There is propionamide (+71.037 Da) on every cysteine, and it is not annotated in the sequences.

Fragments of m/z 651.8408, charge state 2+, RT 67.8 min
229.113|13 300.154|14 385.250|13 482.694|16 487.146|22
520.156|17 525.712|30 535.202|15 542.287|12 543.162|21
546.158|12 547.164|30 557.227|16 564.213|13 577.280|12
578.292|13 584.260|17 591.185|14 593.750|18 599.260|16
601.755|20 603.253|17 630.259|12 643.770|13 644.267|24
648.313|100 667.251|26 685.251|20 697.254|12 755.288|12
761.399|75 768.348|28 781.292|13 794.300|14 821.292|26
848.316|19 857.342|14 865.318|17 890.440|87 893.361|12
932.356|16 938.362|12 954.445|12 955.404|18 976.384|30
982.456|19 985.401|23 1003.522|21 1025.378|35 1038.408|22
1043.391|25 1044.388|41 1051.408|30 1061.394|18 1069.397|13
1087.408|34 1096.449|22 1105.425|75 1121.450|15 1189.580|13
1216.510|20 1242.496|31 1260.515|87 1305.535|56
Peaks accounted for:
577.280  y(4)
648.313  y(5) +A
761.399  y(6) +I
890.440  y(7) +E
1003.522  y(8) +L
1189.580  y(10) +DA
300.154  b(3) +LDA
542.287  b(5) +LE
Top hit: LDALEIACEVR (confidence 99%)
Formula: C55H95N15O19S
Monoisotopic mass: 1301.6649 Da
Precursor mass error: +1.6 ppm
Explained intensity: 21%
Bonds covered: 6 of 10
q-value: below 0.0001
Protein match: Coiled-coil and C2 domain-containing protein 1A (CC2D1A, Q6P1N0)
Precursor neutral mass: 1301.667 Da
Order not fixed by the main ion series: D2-A3, C8-R11

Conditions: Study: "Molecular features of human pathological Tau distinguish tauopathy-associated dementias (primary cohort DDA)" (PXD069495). Species: Homo sapiens. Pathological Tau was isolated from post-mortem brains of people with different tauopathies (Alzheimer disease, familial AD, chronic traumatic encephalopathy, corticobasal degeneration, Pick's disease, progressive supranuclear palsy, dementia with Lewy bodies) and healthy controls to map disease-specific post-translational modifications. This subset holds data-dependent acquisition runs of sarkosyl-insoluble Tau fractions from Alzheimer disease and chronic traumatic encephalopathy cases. Cortex homogenised, sarkosyl-insoluble fraction isolated by ultracentrifugation, FASP trypsin digestion with acrylamide alkylation, C18 desalting; nanoElute C18 90 min gradient on timsTOF Pro in DDA-PASEF mode. Sample details: material: cerebral cortex; clinical group: chronic traumatic encephalopathy; extract: sarkosyl-insoluble fraction. Proteins were digested with trypsin. Tandem mass spectra were obtained on timsTOF Pro.